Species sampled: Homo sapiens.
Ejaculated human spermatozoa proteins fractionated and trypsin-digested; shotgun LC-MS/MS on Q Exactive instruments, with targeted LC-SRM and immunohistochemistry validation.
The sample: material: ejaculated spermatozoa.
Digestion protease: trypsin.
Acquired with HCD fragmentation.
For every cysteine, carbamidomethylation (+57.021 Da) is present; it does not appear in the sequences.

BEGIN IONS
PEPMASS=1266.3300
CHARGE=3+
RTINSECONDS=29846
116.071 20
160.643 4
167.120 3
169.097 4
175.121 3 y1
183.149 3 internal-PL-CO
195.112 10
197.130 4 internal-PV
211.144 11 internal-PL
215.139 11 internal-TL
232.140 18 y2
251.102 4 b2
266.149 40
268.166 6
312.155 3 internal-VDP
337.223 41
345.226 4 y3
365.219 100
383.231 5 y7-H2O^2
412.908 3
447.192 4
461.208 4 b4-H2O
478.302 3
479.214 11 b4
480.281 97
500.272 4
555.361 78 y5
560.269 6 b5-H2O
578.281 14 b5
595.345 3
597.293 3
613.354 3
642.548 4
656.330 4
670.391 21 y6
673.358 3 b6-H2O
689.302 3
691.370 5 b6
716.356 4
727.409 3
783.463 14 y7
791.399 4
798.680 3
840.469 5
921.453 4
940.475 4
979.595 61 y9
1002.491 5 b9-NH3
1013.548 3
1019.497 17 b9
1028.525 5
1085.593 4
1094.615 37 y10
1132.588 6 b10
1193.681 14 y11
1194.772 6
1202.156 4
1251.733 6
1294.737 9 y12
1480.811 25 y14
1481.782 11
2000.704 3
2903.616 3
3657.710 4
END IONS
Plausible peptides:
* SYLDVIEQAISEGDTLLIENIGETVDPVLDPLLGR [very high]
Mods: none
Chemical formula: C168H274N40O59
Precursor mass error: +0.3 ppm
Cleavages seen: 17 of 34
From protein: Dynein axonemal heavy chain 17 (DNAH17, Q9UFH2)
Location: 3469-3503
Organism: Homo sapiens
Order taken from the database: S1-Y2, L3-D4, E7-A9, S11-I21, G22-E23, P27-V28, P31-L32